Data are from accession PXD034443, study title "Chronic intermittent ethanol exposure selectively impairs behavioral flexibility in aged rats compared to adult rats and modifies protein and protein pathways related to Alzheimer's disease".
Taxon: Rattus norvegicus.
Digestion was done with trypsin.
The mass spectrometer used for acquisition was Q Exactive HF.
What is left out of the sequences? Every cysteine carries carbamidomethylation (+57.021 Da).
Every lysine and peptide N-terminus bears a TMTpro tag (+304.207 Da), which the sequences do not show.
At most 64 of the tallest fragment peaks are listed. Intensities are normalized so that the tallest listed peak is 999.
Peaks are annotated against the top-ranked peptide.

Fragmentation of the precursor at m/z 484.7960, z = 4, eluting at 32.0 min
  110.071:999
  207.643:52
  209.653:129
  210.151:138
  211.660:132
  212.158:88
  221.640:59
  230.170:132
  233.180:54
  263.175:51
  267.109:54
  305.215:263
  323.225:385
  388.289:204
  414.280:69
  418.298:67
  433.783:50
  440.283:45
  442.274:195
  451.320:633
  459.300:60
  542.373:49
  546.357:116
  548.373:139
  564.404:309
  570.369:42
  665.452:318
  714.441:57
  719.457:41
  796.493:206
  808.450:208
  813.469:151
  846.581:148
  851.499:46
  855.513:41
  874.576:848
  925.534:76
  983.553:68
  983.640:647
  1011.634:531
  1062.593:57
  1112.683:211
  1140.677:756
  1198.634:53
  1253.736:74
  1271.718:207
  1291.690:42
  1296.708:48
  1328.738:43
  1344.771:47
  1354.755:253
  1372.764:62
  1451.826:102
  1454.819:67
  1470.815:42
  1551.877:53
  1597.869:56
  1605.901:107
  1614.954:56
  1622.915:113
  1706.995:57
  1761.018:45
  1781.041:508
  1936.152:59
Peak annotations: 110.071 [imm. H], 221.640 [b1(2+)], 267.109 [int(HE)], 305.215 [intact tag], 414.280 [a1], 442.274 [b1], 451.320 [y1], 542.373 [int(KH-CO)], 564.404 [y2], 570.369 [int(KH)], 665.452 [y3], 796.493 [y4], 846.581 [a2], 874.576 [b2], 925.534 [y5], 983.640 [a3], 1011.634 [b3], 1062.593 [y6], 1112.683 [a4], 1140.677 [b4], 1271.718 [b5], 1344.771 [a6], 1354.755 [b6-H2O], 1372.764 [b6], 1936.152 [prec]
Interpretation: HKHEMTLK (prob. 99%)
Modified residues: only the fixed ones
Monoisotopic mass: 1935.1546 Da
Error: +0.2 ppm
Share of listed intensity explained: 64%
Backbone bonds with an ion: 7 of 7
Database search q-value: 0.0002
Neutral mass: 1935.155 Da
Residues whose order the peaks leave open: none